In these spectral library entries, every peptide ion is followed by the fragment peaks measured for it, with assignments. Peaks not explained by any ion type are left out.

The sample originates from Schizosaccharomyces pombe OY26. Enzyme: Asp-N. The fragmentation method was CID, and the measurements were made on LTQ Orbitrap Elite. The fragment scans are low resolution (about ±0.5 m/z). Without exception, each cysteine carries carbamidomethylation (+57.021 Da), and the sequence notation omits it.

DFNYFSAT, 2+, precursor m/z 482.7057
1) 235.05:1000 a2
2) 260.05:406 y3-18
3) 263.03:762 b2
4) 278.14:101 y3
5) 359.10:135 b3-18
6) 377.10:179 b3
7) 407.14:446 y4-18
8) 425.19:360 y4
9) 512.12:170 a4
10) 522.20:65 b4-18
11) 540.18:558 b4
12) 570.25:621 y5-18
13) 588.16:67 y5
14) 669.29:49 b5-18
15) 687.20:412 b5
16) 702.24:127 y6
17) 827.33:177 b7-18
18) 845.26:256 b7
P(correct): 99%